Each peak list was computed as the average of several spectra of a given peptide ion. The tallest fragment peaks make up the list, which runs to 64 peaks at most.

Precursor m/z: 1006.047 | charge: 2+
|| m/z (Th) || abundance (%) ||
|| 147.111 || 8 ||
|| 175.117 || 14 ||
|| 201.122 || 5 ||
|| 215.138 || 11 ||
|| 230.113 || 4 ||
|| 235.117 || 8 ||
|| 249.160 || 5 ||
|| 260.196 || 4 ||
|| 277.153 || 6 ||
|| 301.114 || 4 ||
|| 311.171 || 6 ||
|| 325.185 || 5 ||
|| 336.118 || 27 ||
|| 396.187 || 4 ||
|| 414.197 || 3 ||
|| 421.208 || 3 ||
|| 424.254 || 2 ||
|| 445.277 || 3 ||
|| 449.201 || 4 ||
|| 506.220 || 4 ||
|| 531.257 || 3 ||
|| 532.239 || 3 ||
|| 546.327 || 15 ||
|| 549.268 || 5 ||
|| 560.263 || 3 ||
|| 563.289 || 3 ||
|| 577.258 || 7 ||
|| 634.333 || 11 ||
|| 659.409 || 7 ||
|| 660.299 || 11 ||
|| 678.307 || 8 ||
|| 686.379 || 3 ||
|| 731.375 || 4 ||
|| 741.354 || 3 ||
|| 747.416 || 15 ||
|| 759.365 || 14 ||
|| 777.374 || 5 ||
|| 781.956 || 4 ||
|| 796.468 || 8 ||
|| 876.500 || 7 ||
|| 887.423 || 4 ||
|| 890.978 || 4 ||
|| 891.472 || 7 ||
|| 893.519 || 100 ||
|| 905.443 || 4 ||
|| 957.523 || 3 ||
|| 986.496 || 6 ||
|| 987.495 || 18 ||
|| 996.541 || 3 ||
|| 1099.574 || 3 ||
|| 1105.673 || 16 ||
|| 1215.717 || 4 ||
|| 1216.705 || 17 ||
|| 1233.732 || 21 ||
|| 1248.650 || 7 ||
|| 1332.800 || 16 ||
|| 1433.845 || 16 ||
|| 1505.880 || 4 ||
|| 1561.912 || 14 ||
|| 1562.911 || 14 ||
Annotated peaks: [(147.111, "y1"), (260.196, "y2"), (445.277, "y4"), (546.327, "y5"), (659.409, "y6"), (796.468, "y7"), (893.519, "y8"), (1105.673, "y10"), (1505.880, "y14"), (1562.911, "y15"), (781.956, "y15(2+)"), (336.118, "b3"), (449.201, "b4"), (506.220, "b5"), (577.258, "b6"), (678.307, "b7"), (777.374, "b8"), (876.500, "y8-17"), (1216.705, "y11-18"), (660.299, "b7-18"), (759.365, "b8-18"), (987.495, "b10-18"), (421.208, "a4"), (549.268, "a6"), (201.122, "int. TV"), (215.138, "int. IT"), (230.113, "int. GAT"), (235.117, "int. PH"), (249.160, "int. YL-28"), (277.153, "int. YL"), (563.289, "int. PHITN"), (634.333, "int. PHITNA")]
Proposed peptide: GDYLGATVQ[+0.9840]VIPHITNAIK, probability 99%
Calculated monoisotopic mass: 2010.0786 Da | Share of listed intensity explained: 67% | Backbone bonds with an ion: 14 of 18 | Source protein: CTP synthase (pyrG, P0A7E5)

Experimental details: Source organism: Escherichia coli. Fragmentation was carried out by HCD.